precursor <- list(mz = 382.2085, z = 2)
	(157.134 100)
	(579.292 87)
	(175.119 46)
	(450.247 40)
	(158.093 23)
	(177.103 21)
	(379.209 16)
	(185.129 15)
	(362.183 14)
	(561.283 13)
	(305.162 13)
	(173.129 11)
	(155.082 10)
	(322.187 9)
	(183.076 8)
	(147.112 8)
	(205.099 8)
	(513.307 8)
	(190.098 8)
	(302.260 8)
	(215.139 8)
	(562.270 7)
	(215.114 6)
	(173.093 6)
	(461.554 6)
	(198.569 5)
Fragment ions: [(175.119, "y1"), (322.187, "y2"), (379.209, "y3"), (450.247, "y4"), (579.292, "y5"), (185.129, "b2"), (158.093, "y1-NH3"), (305.162, "y2-NH3"), (362.183, "y3-NH3"), (561.283, "y5-H2O"), (157.134, "a2"), (177.103, "GF-CO internal"), (205.099, "GF internal")]
Rank 1: AIEAGFR (near certain)
Modified residues: none
Molecular formula: C34H54N10O10
Error: +0.0 ppm
Share of listed intensity explained: 80%
Backbone bonds with an ion: 5 of 6
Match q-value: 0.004
Measured neutral mass: 762.402 Da
Order not shown by the fragments: A1-I2

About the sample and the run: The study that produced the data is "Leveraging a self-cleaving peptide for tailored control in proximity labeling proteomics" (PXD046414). Material from Homo sapiens was analysed. Conditions of this sample: material: cells; extract: streptavidin pull-down of biotinylated proteins. The digesting enzyme was trypsin. MS used: Q Exactive HF. Fragment m/z values are singly charged equivalents where a charge could be assigned, and as recorded otherwise.